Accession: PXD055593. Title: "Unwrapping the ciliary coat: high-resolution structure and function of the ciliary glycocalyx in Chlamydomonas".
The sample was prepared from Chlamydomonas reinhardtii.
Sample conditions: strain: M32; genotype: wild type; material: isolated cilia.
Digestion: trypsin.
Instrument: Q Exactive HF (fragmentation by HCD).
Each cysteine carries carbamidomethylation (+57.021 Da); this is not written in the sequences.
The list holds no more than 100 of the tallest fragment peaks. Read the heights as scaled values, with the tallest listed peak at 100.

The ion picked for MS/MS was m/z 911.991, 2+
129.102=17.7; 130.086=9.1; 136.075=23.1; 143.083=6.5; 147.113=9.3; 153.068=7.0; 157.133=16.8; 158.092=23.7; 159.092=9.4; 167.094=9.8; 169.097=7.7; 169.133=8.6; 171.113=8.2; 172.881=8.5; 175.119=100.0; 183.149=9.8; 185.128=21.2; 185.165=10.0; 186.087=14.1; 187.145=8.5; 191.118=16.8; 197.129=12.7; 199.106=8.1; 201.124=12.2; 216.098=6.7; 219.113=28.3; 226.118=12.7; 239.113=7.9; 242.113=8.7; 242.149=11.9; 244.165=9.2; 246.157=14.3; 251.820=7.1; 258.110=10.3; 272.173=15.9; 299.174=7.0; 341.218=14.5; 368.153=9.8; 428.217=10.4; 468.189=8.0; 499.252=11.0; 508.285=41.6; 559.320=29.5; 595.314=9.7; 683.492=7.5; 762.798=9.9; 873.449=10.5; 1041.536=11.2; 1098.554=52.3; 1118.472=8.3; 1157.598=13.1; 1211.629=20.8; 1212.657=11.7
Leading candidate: ALGQELLGPAAAGDIAEAR
How sure: firm
Modifications: none | Molecular formula: C78H131N23O27 | Bonds covered: 10 of 18 | Protein: Heterokaryon incompatibility domain-containing protein (CHLRE_05g245700v5, A0A2K3DS63) | Residues: 591-609 | Species: Chlamydomonas reinhardtii
Explained peaks: y1 = 175.119 | y2 = 246.157 | y5 = 559.320 | y9 = 873.449 | y11 = 1041.536 | y12 = 1098.554 | y13 = 1211.629 | b2 = 185.128 | b3 = 242.149 | b5 = 499.252 | y1-NH3 = 158.092 | y9-H2O++ = 428.217 | b6-NH3 = 595.314 | a2 = 157.133 | int(AA) = 143.083 | int(PA) = 169.097 | int(LG) = 171.113 | int(GQ) = 186.087 | int(GPA) = 226.118 | int(QE) = 258.110 | int(LGQ) = 299.174